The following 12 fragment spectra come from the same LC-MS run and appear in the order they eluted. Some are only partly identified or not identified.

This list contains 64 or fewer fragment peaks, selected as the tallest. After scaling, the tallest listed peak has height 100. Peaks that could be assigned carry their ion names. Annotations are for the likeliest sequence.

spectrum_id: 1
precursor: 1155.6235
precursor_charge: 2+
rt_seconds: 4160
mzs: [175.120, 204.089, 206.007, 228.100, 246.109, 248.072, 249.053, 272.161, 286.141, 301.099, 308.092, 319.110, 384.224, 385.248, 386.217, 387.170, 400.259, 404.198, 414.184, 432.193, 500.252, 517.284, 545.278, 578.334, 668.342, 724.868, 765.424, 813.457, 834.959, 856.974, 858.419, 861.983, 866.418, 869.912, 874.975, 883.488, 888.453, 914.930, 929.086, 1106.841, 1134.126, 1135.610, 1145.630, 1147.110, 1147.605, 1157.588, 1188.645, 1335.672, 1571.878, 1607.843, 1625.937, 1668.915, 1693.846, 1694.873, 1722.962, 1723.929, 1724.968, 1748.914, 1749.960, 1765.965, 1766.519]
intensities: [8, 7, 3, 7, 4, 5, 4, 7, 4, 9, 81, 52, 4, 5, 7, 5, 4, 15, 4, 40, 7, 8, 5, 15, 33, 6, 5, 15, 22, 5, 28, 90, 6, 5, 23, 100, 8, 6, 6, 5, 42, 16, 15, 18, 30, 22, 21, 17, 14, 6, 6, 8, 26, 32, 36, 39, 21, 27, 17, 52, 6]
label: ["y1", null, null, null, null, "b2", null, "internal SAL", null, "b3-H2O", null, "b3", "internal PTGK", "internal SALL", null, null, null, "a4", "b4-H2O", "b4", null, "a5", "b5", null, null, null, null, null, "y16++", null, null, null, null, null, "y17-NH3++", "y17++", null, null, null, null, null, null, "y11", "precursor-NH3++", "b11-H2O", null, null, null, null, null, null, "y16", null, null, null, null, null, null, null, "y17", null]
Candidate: C[Carbamidomethyl]SALLPPPGTK[Carbamyl]PTGKSNSVLSR
Estimated probability: 30%

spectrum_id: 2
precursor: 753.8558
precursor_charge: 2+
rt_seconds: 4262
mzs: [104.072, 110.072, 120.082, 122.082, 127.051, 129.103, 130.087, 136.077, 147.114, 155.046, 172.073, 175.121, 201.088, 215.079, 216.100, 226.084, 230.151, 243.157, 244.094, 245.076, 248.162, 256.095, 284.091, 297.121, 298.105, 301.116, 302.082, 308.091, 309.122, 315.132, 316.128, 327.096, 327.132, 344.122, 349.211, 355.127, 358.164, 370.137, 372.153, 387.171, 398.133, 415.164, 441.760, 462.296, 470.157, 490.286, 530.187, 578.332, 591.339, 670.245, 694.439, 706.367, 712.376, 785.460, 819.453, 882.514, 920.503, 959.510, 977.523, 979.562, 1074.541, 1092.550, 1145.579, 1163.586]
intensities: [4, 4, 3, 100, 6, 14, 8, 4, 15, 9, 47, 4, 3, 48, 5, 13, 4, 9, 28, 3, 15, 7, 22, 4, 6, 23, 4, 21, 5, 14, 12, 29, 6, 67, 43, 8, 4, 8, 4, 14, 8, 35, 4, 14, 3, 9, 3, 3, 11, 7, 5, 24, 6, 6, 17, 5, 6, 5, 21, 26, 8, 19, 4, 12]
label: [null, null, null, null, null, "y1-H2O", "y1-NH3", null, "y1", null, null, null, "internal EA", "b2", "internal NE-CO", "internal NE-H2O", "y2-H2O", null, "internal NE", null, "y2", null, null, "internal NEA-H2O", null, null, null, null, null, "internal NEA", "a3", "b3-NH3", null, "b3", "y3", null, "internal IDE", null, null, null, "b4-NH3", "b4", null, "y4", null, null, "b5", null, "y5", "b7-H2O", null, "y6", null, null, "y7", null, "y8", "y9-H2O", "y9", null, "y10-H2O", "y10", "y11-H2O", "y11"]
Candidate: [Carbamyl]-GNEADGTIDEITTK
Estimated probability: 70%

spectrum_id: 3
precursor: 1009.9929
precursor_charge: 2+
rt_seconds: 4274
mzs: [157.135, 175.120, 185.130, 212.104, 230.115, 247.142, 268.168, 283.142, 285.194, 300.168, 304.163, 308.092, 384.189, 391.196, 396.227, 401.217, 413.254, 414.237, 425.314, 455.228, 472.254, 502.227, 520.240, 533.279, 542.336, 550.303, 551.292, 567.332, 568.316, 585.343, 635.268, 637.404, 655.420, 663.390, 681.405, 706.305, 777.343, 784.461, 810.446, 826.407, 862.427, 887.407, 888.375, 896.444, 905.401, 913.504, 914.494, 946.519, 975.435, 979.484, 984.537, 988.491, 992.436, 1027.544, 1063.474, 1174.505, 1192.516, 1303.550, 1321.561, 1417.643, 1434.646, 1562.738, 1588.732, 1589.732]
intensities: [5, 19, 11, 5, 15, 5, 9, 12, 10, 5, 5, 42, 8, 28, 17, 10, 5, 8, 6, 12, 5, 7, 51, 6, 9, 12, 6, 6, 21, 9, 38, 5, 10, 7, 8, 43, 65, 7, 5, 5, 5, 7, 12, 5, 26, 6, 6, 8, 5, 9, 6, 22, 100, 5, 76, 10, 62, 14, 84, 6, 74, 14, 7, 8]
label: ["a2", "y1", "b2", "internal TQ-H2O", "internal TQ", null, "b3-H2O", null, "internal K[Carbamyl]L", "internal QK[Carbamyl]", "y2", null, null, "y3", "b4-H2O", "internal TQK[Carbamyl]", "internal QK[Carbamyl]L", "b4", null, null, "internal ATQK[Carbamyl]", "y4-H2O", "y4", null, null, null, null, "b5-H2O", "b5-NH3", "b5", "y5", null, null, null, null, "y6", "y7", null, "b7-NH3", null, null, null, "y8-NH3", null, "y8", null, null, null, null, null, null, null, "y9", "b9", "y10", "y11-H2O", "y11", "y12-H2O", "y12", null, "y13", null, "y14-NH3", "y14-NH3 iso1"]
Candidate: IATQK[Carbamyl]LEEASQAADESER
Estimated probability: 90%

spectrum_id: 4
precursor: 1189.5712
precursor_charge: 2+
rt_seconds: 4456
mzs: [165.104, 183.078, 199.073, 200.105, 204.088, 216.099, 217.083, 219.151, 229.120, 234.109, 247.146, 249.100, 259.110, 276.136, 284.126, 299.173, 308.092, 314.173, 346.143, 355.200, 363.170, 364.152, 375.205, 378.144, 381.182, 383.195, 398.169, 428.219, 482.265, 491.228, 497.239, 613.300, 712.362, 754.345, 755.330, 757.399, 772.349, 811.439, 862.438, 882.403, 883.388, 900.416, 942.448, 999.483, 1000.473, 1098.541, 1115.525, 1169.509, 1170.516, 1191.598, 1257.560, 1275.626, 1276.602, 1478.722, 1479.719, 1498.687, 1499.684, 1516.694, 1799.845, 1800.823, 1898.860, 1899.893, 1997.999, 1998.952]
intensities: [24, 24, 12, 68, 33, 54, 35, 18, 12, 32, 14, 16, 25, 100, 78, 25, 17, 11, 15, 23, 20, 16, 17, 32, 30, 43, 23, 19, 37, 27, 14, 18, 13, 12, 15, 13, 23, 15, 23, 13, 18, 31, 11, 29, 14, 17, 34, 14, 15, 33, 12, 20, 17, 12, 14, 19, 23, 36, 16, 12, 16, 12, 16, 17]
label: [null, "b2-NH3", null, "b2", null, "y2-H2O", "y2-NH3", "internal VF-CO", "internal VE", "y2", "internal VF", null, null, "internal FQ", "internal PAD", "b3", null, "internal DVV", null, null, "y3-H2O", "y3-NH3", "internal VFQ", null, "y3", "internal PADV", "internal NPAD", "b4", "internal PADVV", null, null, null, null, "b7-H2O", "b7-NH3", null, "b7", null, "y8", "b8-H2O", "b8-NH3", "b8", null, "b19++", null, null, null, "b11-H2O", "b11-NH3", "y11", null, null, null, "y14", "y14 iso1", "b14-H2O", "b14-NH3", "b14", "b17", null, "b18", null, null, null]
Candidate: AQVETNEQGTESKNPADVVFQS
Estimated probability: 90%
Source protein: Cuticular protein, putative (IscW_ISCW024407, B7PPI1)
Organism: Ixodes scapularis

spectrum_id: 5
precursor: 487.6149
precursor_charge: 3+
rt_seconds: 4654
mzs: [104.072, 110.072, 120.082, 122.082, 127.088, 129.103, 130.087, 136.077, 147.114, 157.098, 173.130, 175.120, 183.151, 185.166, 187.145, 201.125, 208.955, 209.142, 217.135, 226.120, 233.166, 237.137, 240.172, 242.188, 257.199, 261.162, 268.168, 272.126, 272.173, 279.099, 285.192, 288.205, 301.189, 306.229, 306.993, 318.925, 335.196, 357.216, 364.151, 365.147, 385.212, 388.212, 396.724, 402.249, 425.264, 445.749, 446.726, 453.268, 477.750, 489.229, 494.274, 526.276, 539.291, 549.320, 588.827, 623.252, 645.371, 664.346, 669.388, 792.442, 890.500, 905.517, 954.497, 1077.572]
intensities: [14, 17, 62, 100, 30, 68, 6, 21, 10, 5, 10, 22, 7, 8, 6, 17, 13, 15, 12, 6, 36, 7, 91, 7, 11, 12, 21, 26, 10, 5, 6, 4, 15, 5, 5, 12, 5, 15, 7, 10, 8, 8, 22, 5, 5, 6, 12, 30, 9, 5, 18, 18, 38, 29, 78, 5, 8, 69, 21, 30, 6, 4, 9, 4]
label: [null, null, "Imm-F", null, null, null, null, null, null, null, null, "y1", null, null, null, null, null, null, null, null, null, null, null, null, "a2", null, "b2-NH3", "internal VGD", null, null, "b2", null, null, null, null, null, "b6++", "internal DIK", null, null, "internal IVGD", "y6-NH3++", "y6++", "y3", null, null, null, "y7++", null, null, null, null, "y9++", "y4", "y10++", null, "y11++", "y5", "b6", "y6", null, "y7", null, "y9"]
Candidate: K[Carbamyl]IVGDIKDFQVR
Estimated probability: 70%
Close rivals: [Carbamyl]-KIVGDIKDFQVR [5%]

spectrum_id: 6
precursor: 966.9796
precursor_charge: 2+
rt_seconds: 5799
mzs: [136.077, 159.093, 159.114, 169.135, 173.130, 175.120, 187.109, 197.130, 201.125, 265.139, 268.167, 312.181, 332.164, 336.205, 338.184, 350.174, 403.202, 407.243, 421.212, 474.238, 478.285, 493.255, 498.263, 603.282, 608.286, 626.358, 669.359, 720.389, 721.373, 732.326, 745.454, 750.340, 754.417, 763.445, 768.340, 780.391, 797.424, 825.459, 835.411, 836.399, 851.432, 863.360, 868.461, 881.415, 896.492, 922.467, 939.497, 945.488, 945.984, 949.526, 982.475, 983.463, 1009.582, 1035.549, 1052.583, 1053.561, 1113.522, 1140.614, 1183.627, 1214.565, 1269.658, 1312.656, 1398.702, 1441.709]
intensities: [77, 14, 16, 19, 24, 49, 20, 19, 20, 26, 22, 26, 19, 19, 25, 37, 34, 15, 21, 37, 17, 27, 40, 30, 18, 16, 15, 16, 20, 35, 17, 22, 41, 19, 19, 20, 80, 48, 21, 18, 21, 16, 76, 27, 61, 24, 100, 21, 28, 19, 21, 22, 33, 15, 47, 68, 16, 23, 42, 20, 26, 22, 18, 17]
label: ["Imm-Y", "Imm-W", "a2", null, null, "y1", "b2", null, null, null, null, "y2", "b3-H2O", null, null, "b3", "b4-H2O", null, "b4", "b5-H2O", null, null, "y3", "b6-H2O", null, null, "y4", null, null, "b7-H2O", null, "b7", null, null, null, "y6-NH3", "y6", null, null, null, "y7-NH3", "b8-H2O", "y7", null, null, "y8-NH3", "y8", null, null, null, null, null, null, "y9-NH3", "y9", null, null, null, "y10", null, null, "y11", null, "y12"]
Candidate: SVYAAEEMLAAGAK[Carbamyl]WHR
Estimated probability: 90%

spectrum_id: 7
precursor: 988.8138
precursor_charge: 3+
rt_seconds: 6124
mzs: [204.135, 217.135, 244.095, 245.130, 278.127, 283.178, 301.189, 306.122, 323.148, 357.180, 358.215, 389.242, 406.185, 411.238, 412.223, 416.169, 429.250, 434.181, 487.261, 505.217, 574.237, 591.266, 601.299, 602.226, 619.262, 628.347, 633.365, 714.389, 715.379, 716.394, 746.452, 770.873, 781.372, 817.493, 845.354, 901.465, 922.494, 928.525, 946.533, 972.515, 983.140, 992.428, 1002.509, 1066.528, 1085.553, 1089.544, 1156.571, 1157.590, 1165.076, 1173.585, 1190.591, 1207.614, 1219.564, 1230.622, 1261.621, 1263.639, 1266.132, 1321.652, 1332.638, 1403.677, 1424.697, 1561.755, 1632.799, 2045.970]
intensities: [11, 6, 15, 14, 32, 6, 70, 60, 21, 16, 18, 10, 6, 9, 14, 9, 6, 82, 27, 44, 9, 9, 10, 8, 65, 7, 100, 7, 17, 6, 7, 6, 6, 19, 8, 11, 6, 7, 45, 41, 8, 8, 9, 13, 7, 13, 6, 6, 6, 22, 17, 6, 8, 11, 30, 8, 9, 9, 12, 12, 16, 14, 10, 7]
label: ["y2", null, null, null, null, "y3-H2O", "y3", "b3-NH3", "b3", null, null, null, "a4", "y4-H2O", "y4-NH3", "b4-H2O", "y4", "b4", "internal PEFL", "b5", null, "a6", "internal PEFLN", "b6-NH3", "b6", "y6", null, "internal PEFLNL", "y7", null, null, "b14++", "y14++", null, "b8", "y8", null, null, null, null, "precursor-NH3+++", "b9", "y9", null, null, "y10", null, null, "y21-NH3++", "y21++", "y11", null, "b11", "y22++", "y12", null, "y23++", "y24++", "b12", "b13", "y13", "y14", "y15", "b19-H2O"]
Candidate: ANHQ[Ammonia-loss]ANPEFLNLAHYATSTWSAQQPGK
Estimated probability: 40%
Close rivals: AN[Ammonia-loss]HQANPEFLNLAHYATSTWSAQQPGK [35%]

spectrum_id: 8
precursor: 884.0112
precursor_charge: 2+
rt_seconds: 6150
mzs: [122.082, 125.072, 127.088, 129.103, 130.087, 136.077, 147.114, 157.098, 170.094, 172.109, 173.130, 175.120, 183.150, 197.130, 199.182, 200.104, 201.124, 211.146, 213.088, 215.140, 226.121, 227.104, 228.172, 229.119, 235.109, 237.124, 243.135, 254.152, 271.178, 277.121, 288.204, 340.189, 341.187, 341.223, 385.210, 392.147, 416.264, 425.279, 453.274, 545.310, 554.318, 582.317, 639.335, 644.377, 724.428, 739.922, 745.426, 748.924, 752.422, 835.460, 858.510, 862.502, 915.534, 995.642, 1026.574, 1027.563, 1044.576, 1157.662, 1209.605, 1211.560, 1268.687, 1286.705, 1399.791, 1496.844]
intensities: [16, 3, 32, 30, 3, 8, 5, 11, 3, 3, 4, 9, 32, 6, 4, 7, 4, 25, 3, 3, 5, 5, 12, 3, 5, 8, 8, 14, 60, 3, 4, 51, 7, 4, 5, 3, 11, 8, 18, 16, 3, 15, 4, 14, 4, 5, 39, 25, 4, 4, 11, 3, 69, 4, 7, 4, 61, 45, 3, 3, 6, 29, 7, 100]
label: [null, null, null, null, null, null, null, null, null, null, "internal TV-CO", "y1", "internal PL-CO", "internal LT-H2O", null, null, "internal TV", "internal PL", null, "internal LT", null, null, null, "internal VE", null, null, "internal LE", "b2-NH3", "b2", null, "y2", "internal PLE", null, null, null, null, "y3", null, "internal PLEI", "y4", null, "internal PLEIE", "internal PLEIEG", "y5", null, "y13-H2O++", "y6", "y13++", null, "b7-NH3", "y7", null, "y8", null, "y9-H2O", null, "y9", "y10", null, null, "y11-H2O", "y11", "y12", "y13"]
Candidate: VK[Carbamyl]PLEIEGLTVEQLR
Estimated probability: 85%
Close rivals: [Carbamyl]-VKPLEIEGLTVEQLR [5%]

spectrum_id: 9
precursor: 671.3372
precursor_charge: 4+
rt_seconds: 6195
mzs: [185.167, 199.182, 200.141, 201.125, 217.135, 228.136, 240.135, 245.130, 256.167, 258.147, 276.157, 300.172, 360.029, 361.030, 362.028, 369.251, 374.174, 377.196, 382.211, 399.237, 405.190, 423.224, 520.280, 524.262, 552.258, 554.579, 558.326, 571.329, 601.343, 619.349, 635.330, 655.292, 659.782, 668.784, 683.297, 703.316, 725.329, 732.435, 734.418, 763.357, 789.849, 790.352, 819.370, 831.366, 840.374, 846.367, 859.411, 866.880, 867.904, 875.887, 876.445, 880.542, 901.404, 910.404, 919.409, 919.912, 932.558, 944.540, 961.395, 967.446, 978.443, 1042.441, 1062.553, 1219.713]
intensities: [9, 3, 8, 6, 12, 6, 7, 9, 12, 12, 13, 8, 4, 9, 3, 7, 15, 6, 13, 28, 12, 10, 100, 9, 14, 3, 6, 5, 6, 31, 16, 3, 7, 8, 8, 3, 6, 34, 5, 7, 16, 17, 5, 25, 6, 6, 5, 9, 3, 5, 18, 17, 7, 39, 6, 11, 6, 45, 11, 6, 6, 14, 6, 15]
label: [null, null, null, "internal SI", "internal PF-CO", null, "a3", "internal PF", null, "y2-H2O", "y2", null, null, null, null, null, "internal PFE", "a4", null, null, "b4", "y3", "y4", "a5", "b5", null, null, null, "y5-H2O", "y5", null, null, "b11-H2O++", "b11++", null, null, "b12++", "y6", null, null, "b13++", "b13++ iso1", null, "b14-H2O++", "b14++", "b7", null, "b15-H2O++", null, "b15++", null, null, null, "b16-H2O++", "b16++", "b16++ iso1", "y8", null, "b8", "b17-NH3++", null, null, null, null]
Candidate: IN[Ammonia-loss]GHFM[Oxidation]FDHHTIETASILVPFEK
Estimated probability: 55%

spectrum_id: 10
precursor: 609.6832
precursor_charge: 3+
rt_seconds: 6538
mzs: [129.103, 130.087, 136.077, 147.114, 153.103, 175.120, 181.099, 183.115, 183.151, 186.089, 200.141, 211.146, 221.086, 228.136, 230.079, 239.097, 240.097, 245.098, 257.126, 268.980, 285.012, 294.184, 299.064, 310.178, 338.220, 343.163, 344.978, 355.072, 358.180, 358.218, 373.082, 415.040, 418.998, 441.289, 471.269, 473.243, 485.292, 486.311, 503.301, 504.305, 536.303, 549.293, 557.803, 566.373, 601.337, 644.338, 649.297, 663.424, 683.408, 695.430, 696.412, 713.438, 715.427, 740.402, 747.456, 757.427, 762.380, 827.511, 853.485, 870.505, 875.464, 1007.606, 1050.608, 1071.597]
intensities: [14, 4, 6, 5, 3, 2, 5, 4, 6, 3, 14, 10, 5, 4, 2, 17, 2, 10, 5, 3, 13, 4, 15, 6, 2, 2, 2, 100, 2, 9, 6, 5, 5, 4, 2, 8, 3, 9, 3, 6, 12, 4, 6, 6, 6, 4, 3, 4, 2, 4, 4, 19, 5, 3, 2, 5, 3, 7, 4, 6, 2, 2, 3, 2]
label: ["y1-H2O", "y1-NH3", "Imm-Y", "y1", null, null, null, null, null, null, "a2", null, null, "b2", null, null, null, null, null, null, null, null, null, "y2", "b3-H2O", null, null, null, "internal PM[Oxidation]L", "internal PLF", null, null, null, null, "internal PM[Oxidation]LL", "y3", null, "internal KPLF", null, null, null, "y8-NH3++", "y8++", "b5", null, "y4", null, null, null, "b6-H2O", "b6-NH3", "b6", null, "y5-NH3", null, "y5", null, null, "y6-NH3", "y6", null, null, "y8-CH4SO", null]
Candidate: NLKPLFPM[Oxidation]LLK[Carbamyl]YYK
Estimated probability: 90%

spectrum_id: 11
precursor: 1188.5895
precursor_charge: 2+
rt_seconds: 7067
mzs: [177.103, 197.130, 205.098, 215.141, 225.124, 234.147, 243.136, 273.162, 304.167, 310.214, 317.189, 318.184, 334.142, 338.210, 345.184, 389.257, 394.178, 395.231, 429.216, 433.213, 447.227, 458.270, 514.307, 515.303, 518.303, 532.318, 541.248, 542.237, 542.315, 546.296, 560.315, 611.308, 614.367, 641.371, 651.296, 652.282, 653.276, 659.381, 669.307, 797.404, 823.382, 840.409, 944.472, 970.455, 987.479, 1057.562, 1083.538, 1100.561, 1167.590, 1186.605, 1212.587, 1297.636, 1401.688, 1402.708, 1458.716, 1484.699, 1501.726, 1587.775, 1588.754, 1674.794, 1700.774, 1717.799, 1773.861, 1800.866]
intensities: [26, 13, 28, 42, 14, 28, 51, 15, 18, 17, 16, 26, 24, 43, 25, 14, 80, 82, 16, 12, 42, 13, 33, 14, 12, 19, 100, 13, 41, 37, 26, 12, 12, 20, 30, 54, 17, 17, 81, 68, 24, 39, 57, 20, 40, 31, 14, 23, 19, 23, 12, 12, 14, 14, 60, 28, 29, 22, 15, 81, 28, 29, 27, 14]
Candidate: no peptide assigned

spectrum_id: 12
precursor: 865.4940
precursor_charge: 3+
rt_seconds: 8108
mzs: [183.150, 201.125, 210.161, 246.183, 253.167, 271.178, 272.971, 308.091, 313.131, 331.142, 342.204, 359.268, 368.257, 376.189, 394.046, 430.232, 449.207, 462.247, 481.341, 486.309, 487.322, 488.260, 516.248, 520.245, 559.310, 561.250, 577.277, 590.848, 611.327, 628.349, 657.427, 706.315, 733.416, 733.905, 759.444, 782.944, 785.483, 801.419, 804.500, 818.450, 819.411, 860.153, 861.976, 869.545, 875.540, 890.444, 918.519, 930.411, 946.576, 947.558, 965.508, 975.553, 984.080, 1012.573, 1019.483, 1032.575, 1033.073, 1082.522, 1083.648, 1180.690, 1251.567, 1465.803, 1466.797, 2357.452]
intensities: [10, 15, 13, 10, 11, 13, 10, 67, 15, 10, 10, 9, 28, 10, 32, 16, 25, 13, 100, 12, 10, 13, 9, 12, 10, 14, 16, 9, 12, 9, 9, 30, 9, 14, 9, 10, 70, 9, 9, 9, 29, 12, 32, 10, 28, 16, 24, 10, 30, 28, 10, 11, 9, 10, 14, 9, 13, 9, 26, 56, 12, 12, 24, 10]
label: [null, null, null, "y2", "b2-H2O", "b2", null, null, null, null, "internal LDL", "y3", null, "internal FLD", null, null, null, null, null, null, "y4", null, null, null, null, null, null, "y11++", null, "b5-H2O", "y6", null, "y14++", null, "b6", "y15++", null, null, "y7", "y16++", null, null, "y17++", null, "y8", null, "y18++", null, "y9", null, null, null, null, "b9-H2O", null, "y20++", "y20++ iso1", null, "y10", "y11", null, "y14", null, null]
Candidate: K[Carbamyl]VFLDLLSAVGNNPHAAFGLQLVK
Estimated probability: 75%
Close rivals: [Carbamyl]-KVFLDLLSAVGNNPHAAFGLQLVK [15%]

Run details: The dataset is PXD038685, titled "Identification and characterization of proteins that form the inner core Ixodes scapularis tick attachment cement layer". Species in the dataset: Ixodes scapularis and Oryctolagus cuniculus. The study identifies proteins forming the inner core layer of Ixodes scapularis attachment cement, aiming to find targets whose disruption would prevent tick feeding. Cement was isolated by laser-capture microdissection from cryosections of rabbit skin biopsies at sites where adult female ticks had been attached for 6 h or 24 h, and proteins were identified by LC-MS/MS, with unfed tick mouthparts used for comparison. Experimental condition: extract: urea protein extract, trypsin digest. For digestion, trypsin was used. Tandem mass spectra were obtained on Q Exactive HF.